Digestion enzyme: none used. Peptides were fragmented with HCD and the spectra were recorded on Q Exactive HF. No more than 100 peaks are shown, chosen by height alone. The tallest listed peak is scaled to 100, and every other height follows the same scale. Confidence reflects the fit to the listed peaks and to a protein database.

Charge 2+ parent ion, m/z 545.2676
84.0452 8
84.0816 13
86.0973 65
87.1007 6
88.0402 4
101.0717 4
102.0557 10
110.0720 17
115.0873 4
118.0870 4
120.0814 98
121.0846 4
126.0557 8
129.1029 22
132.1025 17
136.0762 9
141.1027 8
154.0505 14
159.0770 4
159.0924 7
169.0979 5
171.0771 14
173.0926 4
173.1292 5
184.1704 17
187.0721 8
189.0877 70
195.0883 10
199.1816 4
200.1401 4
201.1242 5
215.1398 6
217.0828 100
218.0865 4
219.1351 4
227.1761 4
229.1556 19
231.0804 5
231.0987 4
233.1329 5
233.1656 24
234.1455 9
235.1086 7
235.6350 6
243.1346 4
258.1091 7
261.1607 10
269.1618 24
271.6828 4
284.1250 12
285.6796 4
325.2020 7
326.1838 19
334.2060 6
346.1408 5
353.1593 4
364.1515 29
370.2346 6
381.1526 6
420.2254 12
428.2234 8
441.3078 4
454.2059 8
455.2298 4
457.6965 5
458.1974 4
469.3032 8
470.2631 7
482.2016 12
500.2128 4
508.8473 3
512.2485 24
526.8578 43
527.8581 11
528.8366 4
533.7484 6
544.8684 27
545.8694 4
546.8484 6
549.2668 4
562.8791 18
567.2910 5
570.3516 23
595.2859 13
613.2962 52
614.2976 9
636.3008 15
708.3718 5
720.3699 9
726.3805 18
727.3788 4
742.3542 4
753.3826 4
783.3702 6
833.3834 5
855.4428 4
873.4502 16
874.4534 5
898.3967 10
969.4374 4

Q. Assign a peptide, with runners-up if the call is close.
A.
- SEFLTGEGHL 99%

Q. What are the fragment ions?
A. 84.0452 is imm E-H2O, 86.0973 is imm L/I, 87.1007 is imm L/I 13C, 102.0557 is imm E, 110.0720 is imm H, 120.0814 is imm F, 121.0846 is imm F 13C, 132.1025 is y1, 159.0770 is internal TG, 187.0721 is internal GE, 189.0877 is a2, 195.0883 is internal GH, 215.1398 is internal LT, 217.0828 is b2, 218.0865 is b2 13C, 233.1656 is internal FL-CO, 261.1607 is internal FL, 269.1618 is y2, 326.1838 is y3, 346.1408 is b3-H2O, 364.1515 is b3, 381.1526 is internal GEGH, 428.2234 is y8-H2O^2+, 455.2298 is y4, 512.2485 is y5, 595.2859 is y6-H2O, 613.2962 is y6, 614.2976 is y6 13C, 708.3718 is y7-H2O, 726.3805 is y7, 727.3788 is y7 13C, 855.4428 is y8-H2O, 873.4502 is y8, 874.4534 is y8 13C

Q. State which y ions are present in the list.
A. y1, y2, y3, y4, y5, y6, y7 and y8.

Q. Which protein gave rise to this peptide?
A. Protein zyg-11 homolog B (ZYG11B, Q9C0D3), residues 307 to 316.

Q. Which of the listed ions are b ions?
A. b2 and b3.